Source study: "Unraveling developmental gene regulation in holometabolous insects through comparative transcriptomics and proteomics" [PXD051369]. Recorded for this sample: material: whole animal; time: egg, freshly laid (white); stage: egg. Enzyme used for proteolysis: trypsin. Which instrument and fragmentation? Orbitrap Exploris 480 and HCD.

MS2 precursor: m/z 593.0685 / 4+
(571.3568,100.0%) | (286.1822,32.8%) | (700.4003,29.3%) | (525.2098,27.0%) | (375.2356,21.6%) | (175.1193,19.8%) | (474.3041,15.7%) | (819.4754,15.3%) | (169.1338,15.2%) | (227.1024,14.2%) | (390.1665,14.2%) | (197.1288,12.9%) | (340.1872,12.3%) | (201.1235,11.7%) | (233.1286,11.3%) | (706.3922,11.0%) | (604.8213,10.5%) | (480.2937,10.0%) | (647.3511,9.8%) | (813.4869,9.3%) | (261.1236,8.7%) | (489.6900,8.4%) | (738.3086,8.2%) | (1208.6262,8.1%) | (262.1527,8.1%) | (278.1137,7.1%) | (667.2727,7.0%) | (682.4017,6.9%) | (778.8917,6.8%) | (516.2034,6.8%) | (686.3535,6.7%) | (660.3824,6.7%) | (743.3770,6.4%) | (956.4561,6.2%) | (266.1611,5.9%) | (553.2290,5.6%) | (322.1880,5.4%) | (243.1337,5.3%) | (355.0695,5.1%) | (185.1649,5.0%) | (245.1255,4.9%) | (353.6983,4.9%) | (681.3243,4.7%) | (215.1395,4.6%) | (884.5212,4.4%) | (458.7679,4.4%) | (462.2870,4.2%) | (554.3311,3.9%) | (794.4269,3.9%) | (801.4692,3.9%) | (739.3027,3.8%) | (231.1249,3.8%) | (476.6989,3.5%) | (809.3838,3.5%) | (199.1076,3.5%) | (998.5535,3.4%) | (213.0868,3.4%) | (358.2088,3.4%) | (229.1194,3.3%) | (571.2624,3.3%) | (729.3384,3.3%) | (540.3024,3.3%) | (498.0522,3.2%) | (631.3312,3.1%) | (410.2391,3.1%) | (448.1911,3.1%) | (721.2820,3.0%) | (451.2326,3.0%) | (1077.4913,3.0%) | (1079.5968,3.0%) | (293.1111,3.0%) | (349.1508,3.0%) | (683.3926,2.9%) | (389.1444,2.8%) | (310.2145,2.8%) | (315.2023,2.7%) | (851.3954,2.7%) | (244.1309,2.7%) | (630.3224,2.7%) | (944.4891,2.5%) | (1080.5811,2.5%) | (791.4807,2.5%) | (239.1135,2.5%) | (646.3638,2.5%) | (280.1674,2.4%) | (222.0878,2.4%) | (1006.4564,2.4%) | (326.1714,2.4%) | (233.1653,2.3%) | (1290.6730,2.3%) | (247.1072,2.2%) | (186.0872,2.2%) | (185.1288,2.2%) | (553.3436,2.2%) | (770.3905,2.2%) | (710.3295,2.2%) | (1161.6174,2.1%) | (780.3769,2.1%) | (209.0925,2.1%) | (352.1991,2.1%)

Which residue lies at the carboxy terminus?
Arginine, R.

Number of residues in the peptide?
The peptide is 20 residues long.

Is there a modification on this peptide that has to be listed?
No reportable modification.

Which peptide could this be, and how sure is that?
  KHTLPELPYEYNALEPVISR (0.99)

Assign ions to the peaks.
internal PV-CO: 169.1338
y1: 175.1193
internal AL: 185.1288
internal NA: 186.0872
internal PV: 197.1288
internal PE-CO: 199.1076
internal IS: 201.1235
internal PE-H2O: 209.0925
internal TL: 215.1395
internal PE: 227.1024
internal PY-CO: 233.1286
internal HT: 239.1135
internal EL: 243.1337
y2-NH3: 245.1255
internal PY: 261.1236
y2: 262.1527
b2: 266.1611
internal YN: 278.1137
b5-H2O^2: 280.1674
y5^2: 286.1822
internal YE: 293.1111
internal PVI: 310.2145
internal EPV: 326.1714
internal LPE: 340.1872
internal YNA: 349.1508
internal HTL: 352.1991
b6^2: 353.6983
y3-NH3: 358.2088
y3: 375.2356
internal PYE: 390.1665
b7^2: 410.2391
b8^2: 458.7679
b4-H2O: 462.2870
y4: 474.3041
b4: 480.2937
b9^2: 540.3024
internal PYEY: 553.2290
y5-H2O: 553.3436
y5-NH3: 554.3311
y5: 571.3568
b10^2: 604.8213
internal PYEYN: 667.2727
b11^2: 686.3535
y6: 700.4003
b6: 706.3922
internal PYEYNA: 738.3086
b12^2: 743.3770
b13^2: 778.8917
a7: 791.4807
b7-H2O: 801.4692
y7: 813.4869
b7: 819.4754
y8: 884.5212
y9: 998.5535
b9: 1079.5968
y10: 1161.6174
b10: 1208.6262
y11: 1290.6730